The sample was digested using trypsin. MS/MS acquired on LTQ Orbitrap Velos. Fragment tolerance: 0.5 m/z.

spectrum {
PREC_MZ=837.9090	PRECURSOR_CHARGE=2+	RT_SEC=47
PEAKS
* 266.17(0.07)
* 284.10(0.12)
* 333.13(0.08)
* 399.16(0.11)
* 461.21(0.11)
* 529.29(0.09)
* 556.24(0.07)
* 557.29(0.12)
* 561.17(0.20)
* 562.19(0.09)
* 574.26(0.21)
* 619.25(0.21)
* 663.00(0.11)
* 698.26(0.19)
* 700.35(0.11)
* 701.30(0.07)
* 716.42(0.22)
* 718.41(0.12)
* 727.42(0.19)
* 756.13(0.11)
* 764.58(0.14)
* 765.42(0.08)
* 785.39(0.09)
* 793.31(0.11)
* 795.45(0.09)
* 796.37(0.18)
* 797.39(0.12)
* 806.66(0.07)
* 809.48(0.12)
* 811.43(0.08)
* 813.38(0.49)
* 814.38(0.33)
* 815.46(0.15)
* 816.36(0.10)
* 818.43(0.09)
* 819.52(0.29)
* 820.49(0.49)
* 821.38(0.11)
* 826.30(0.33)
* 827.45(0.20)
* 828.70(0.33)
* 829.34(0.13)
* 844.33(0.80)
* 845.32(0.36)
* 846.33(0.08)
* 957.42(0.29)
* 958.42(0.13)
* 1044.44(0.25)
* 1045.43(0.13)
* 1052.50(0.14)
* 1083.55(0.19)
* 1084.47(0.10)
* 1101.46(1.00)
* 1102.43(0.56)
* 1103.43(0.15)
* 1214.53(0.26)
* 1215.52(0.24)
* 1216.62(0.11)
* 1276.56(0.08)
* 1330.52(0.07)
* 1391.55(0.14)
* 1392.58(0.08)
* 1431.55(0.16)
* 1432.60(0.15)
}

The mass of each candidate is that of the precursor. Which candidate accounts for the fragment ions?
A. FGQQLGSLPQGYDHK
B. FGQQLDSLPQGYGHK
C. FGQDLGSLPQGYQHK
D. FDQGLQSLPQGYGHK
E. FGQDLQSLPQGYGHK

A = FGQQLGSLPQGYDHK. Number of matched b and y ions: 16 for A, 9 for B, 8 for C, 5 for D and 6 for E.

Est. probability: 99%
Labelled peaks: y2-H2O at 266.17, y2 at 284.10, b3 at 333.13, y3 at 399.16, b4 at 461.21, b5-H2O at 556.24, b5-NH3 at 557.29, y4 at 562.19, b5 at 574.26, y5 at 619.25, b7-H2O at 700.35, b7 at 718.41, b8-H2O at 813.38, b8-H2O iso1 at 814.38, prec-H2O++ at 828.70, y7 at 844.33, y7 iso1 at 845.32, y8 at 957.42, y8 iso1 at 958.42, y9 at 1044.44, y9 iso1 at 1045.43, y10 at 1101.46, y10 iso1 at 1102.43, y11 at 1214.53, y11 iso1 at 1215.52, b12 at 1276.56, b13 at 1391.55, b13 iso1 at 1392.58